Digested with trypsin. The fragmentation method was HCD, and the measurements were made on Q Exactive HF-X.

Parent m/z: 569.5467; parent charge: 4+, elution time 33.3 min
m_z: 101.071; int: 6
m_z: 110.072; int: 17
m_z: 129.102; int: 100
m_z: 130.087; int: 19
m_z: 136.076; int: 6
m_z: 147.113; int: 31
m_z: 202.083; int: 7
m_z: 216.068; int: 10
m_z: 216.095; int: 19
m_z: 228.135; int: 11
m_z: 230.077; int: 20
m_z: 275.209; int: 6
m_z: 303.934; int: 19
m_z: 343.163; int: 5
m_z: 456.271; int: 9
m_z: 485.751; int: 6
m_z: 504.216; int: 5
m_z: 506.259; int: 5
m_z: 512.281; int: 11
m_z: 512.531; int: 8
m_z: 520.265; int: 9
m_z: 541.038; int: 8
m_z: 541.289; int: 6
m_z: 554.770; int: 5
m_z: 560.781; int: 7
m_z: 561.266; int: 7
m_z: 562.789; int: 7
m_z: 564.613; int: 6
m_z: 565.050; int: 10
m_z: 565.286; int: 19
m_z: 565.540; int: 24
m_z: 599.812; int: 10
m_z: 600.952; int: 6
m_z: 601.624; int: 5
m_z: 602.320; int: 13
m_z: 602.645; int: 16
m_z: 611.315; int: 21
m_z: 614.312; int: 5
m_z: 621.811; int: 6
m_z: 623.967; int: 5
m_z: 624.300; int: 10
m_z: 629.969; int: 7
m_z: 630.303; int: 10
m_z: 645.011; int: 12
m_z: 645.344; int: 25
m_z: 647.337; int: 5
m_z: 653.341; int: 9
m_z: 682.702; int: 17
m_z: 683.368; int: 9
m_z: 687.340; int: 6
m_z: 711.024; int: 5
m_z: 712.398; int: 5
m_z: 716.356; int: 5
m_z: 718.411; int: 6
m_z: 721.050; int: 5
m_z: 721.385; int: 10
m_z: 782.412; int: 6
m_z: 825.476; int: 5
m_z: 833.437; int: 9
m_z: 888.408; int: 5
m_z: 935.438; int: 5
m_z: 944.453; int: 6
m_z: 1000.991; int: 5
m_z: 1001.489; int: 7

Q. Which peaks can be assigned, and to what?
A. 147.113 y1, 275.209 y2, 718.411 y6, 833.437 y7, 485.751 y8++, 562.789 y10++, 611.315 y11++, 645.011 y17+++, 682.702 y18+++, 512.281 y18++++, 721.050 y19+++, 541.038 y19++++, 230.077 b2, 343.163 b3, 653.341 b12++, 600.952 b16+++, 944.453 b17++, 629.969 b17+++, 1000.991 b18++, 129.102 y1-H2O, 130.087 y1-NH3, 935.438 b17-H2O++, 202.083 a2, 565.050 parent-H2O++++, 565.286 parent-NH3++++, 101.071 Imm-Q, 110.072 Imm-H, 512.531 y18++++ iso1, 541.289 y19++++ iso1, 565.540 parent-NH3++++ iso1, 630.303 b17+++ iso1, 645.344 y17+++ iso1, 721.385 y19+++ iso1, 1001.489 b18++ iso1

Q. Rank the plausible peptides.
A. NDLKRPMQAPPGHDQDSLKK
Match confidence: 99%
Other contenders: none in contention